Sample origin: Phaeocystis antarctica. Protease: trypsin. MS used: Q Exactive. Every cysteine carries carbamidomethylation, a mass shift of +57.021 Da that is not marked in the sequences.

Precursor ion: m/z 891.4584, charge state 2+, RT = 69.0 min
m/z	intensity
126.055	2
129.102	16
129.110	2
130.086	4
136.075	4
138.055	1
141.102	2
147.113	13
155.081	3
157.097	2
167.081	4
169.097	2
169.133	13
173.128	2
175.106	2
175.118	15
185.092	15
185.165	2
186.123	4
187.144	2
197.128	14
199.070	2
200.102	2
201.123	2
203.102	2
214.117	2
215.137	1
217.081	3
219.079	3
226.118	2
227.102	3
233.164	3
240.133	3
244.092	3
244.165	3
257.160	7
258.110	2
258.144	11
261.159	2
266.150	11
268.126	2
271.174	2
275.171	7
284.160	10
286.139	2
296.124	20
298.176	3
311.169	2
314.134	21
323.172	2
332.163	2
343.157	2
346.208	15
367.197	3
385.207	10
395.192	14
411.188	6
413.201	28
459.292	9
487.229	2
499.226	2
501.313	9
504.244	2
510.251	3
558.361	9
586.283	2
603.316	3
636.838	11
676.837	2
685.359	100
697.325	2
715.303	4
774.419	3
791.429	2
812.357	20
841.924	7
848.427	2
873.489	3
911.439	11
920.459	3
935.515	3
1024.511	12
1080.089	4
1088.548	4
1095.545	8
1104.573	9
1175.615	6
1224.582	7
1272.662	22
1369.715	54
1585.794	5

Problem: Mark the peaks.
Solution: y1 +K 147.113, y2 +Q 275.171, y3 +A 346.208, y4 +L 459.292, y5 +V 558.361, y10 1104.573, y11 +A 1175.615, y12 +P 1272.662, y12^2 636.838, y13 +P 1369.715, y13^2 685.359, y15 +SE 1585.794, y16^2 +P 841.924, b2 +VP 197.128, b3 +S 284.160, b4 +E 413.201, b5 +P 510.251, y1-H2O 129.102, y1-NH3 130.086, y2-H2O 257.160, y2-NH3 258.144, b3-H2O 266.150, b4-H2O 395.192, a2 169.133, a4 385.207, int. PA-CO 141.102, int. PS-CO 157.097, int. PS-H2O 167.081, int. PA 169.097, int. PS 185.092, int. LT-CO 187.144, int. SE-H2O 199.070, int. AQ 200.102, int. LT 215.137, int. SE 217.081, int. PAG 226.118, int. EP 227.102, int. PSE-H2O 296.124, int. PSE 314.134, int. PPAG 323.172, int. PSEP 411.188

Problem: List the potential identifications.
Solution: VPSEPPAGCLTDVLAQK
Est. probability: 0.99
Lower-ranked matches: -

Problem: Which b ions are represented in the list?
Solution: b2, b3, b4 and b5.